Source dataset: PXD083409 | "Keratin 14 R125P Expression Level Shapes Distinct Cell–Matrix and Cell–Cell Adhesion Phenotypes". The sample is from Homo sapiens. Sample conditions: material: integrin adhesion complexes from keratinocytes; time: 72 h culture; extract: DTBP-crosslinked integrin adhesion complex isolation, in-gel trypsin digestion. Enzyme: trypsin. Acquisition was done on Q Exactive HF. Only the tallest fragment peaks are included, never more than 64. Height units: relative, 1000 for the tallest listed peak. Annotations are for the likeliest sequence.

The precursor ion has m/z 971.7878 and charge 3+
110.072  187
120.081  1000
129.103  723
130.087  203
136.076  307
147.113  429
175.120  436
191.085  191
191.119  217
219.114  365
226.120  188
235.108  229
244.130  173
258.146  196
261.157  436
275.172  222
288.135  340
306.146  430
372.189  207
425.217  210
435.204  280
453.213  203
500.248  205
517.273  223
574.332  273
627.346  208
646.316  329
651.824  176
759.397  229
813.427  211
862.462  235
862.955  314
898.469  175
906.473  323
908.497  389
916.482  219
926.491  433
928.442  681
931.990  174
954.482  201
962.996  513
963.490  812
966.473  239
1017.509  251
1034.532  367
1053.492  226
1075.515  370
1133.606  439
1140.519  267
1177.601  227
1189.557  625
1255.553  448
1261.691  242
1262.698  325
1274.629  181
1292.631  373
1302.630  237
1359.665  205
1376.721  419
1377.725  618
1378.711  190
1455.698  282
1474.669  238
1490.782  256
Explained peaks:
  147.113 y1 +K
  275.172 y2 +Q
  966.473 y8
  1053.492 y9 +S
  1140.519 y10 +S
  1255.553 y11 +D
  627.346 b5
  928.442 b8 +GED
  1075.515 b9 +F
  1189.557 b10 +N
  1302.630 b11 +L
  651.824 b11 2+
  1359.665 b12 +G
  1474.669 b13 +D
  129.103 y1-H2O
  130.087 y1-NH3
  258.146 y2-NH3
  120.081 F immonium
Peptide: RLLEDGEDFNLGDALDSSN[Deamidated]SM[Oxidation]QTIQK
Probability: 60%
Other candidates: RLLEDGEDFNLGDALDSSNSM[Oxidation]Q[Deamidated]TIQK, probability 25%
Protein match: Keratin, type I cytoskeletal 18 (KRT18, P05783)